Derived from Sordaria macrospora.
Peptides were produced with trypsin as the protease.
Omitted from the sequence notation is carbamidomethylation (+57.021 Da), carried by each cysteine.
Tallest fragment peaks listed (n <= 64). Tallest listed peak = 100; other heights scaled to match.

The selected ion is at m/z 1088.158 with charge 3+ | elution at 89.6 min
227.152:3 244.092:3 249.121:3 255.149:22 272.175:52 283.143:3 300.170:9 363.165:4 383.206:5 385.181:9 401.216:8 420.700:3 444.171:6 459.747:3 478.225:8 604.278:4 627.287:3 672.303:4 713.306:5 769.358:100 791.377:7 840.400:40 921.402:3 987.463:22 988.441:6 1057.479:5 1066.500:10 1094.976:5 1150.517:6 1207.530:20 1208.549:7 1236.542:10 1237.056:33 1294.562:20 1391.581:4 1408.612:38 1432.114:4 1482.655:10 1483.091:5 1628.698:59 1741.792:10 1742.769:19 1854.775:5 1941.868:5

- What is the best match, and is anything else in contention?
  1. WITFNEPWCSSILGYNSGYFAPGHTSDR, 0.99

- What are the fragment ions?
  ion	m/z
y7	769.358
y15	1628.698
a2	272.175
y8	840.400
b11	1408.612
y9	987.463
y12	1294.562
y11	1207.530
y22^2+	1236.542
y16	1741.792
y7^2+	385.181
b2	300.170
b3	401.216
y4	478.225
b6	791.377
y10	1150.517
int PWC	444.171
y26^3+	988.441
b3-18	383.206
b8-17	1057.479
y20^2+	1094.976
y6	672.303
b11-17	1391.581
int TFN	363.165
y11^2+	604.278
y8^2+	420.700
int NE	244.092
int TF	249.121